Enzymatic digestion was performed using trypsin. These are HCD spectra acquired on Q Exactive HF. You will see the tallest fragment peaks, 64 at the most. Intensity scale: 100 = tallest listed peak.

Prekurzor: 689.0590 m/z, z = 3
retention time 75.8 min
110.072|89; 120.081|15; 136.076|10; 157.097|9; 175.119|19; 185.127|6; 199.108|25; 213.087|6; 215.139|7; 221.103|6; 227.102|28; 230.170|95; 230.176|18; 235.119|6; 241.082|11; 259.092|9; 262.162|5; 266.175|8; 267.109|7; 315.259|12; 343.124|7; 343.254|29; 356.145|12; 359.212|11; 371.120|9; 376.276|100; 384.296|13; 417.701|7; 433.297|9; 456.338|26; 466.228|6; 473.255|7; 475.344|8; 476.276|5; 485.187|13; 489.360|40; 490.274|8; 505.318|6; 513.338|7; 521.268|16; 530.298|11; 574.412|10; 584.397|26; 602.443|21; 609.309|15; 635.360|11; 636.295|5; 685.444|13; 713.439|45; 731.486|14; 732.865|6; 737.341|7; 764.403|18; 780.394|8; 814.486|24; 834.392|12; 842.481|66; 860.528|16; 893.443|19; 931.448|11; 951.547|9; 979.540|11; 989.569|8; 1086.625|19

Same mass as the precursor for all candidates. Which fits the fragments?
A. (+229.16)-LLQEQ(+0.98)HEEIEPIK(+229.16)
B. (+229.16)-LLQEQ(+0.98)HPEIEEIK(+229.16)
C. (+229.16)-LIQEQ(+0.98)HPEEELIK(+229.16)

Option C, (+229.16)-LIQEQ(+0.98)HPEEELIK(+229.16).

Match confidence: 99%
Peak labels: Imm-H at 110.07 | internal PE-CO at 199.11 | internal PE at 227.10 | cleaved tag at 230.17 | internal HP at 235.12 | internal EQ(+0.98)-H2O at 241.08 | internal EQ(+0.98) at 259.09 | internal Q(+0.98)H at 267.11 | a1 at 315.26 | b1 at 343.25 | internal PEE at 356.15 | y1 at 376.28 | b2 at 456.34 | internal PEEE at 485.19 | y2 at 489.36 | b6++ at 490.27 | b3 at 584.40 | y3 at 602.44 | a4 at 685.44 | b4 at 713.44 | y4 at 731.49 | b11-NH3++ at 780.39 | a5 at 814.49 | b5 at 842.48 | y5 at 860.53 | a6 at 951.55 | b6 at 979.54 | y6 at 989.57 | y7 at 1086.63